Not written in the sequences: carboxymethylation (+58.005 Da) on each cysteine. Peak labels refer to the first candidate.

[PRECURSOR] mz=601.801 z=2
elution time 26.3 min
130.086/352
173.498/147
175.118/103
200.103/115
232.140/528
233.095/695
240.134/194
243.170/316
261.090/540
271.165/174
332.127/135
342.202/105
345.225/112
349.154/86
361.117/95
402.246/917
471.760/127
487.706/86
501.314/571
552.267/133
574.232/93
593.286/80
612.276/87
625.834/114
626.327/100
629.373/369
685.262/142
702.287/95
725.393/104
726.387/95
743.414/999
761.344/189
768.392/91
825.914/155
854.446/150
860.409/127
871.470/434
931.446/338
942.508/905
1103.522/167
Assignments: [(175.12, "y1"), (200.10, "internal AQ"), (232.14, "y2"), (233.10, "a2"), (261.09, "b2"), (332.13, "b3"), (345.23, "y3"), (361.12, "internal CAQ"), (402.25, "y4"), (471.76, "y9^2"), (501.31, "y5"), (552.27, "y10^2"), (574.23, "b5"), (593.29, "precursor-NH3^2"), (629.37, "y6"), (685.26, "b6-NH3"), (702.29, "b6"), (726.39, "y7-NH3"), (743.41, "y7"), (854.45, "y8-NH3"), (871.47, "y8"), (942.51, "y9"), (1103.52, "y10")]
Shortlist:
- VCAQNQVGIGR [almost certain]
PTMs: only the fixed ones | Elemental formula: C48H83N17O17S | Backbone bonds with an ion: 10 of 10 | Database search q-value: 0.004

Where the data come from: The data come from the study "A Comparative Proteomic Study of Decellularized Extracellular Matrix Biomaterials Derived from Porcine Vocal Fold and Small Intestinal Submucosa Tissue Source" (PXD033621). The sample originates from Sus scrofa. Vocal fold dECM made by NaCl lysis, nuclease and isopropanol washes, then cryomilling. Lysates run as a single stacking gel band, reduced with DTT, alkylated with iodoacetic acid, trypsin digested. Nano-LC C18 3 h gradient, Orbitrap Fusion, HCD top speed. The sample: material: vocal fold; treatment: native (not decellularized). Peptides were generated by digestion with trypsin. Instrument for these spectra: Orbitrap Fusion.